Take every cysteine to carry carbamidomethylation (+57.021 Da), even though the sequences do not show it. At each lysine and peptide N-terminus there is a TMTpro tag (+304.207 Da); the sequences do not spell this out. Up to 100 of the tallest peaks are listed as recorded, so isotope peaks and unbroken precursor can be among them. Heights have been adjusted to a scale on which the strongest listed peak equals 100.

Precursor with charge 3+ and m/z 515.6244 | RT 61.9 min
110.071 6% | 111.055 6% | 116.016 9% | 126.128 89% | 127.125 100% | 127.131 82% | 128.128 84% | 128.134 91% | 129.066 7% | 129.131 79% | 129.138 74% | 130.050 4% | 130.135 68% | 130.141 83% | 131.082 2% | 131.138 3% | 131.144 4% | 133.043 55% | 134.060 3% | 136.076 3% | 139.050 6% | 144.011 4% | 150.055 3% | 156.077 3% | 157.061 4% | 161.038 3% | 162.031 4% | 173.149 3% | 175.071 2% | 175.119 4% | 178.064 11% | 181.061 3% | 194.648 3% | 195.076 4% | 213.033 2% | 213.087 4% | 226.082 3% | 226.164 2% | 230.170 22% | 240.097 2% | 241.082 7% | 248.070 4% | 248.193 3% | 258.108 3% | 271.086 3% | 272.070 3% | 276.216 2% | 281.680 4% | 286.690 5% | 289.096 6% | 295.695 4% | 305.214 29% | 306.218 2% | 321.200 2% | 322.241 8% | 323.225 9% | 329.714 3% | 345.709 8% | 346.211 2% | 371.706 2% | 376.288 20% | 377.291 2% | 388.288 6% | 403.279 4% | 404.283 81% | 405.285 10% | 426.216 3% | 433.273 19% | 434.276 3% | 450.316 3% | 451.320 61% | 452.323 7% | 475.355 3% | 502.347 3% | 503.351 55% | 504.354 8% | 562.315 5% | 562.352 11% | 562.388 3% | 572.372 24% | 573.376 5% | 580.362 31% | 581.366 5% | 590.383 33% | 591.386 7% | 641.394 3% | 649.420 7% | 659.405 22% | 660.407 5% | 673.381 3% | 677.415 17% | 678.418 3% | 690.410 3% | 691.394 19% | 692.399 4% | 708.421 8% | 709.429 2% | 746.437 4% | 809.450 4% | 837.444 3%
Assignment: VVSSCQEK - very strong
PTMs: only the fixed ones; Formula: C53[13C]14H115N13[15N]4O21S; Monoisotopic mass: 1543.8525 Da; Mass error: -0.7 ppm; Intensity explained: 86%; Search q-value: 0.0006; Protein: Cation-independent mannose-6-phosphate receptor (IGF2R, P11717); Taxon: Homo sapiens
Peak labels: reporter at 126.128, reporter at 127.125, reporter at 127.131, reporter at 128.128, reporter at 128.134, reporter at 129.131, reporter at 129.138, reporter at 130.135, reporter at 130.141, reporter at 131.138, reporter at 131.144, Imm-C(cam) at 133.043, SS-H2O internal at 157.061, SS internal at 175.071, y(1)++ at 226.164, QE-H2O internal at 240.097, SC internal at 248.070, QE internal at 258.108, y(2)-H2O++ at 281.680, CQ internal at 289.096, tag ion at 305.214, tag ion M+1 at 306.218, y(3)-H2O++ at 345.709, y(3)-H2O++ M+1 at 346.211, a(1) at 376.288, a(1) M+1 at 377.291, b(1) at 404.283, b(1) M+1 at 405.285, y(4)-NH3++ at 426.216, y(1) at 451.320, y(1) M+1 at 452.323, a(2) at 475.355, b(2) at 503.351, b(2) M+1 at 504.354, y(2)-H2O at 562.352, a(3) at 562.388, b(3)-H2O at 572.372, b(3)-H2O M+1 at 573.376, y(2) at 580.362, y(2) M+1 at 581.366, b(3) at 590.383, b(3) M+1 at 591.386, a(4) at 649.420, b(4)-H2O at 659.405, b(4)-H2O M+1 at 660.407, b(4) at 677.415, b(4) M+1 at 678.418, y(3)-H2O at 690.410, y(3)-NH3 at 691.394, y(3)-NH3 M+1 at 692.399, y(3) at 708.421, y(3) M+1 at 709.429, a(5) at 809.450, b(5) at 837.444

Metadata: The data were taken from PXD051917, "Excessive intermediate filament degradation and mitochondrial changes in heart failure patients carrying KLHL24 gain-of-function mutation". Species: Homo sapiens. Digestion enzyme: trypsin. MS instrument: Orbitrap Exploris 480 | fragmentation: HCD.